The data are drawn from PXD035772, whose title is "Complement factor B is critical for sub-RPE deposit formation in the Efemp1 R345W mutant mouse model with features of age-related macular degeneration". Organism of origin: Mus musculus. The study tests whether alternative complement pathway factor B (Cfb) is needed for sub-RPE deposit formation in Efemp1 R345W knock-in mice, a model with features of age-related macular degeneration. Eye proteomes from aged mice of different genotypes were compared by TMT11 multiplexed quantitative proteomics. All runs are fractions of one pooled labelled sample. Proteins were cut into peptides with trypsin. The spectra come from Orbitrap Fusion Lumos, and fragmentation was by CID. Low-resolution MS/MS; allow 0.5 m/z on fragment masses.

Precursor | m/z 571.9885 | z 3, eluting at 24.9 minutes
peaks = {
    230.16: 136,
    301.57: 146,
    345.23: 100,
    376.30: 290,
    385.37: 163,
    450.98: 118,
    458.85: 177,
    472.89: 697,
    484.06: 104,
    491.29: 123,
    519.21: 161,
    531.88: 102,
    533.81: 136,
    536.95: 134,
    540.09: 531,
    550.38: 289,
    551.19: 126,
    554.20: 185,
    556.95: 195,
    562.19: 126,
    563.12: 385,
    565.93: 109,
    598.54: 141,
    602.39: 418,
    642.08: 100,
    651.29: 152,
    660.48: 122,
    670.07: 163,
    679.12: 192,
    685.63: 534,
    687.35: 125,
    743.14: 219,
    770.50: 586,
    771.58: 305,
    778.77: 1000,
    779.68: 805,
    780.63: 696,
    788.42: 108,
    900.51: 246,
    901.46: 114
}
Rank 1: (+229.16)-DSSPATRPAPEK(+229.16)
Estimated probability: 99%
Other possibilities: n/a
PTMs: a TMT 6/10/11-plex tag on the N-terminus and a TMT 6/10/11-plex tag on K12 | Formula: C68[13C]8H126N18[15N]2O24 | Theoretical neutral mass: 1712.9463 Da | Intensity explained: 38% | Protein match: Centrosomal protein of 170 kDa protein B (Cep170b, Q80U49) | Protein positions: 508-519 | Taxon: Mus musculus | Order not shown by the fragments: P4-A5, P8-A9, P10-E11
Peak identities: 376.30 (y1 +K(+229.16)), 602.39 (y3 +PE), 770.50 (y5 +PA), 598.54 (y9++), 642.08 (y10++ +S), 685.63 (y11++ +S), 345.23 (b1 +(+229.16)-D), 519.21 (b3 +SS), 687.35 (b5 +PA), 788.42 (b6 +T), 472.89 (b7++ +R), 556.95 (b9++ +PA), 670.07 (b11++ +PE), 491.29 (a3), 771.58 (y5 isotope)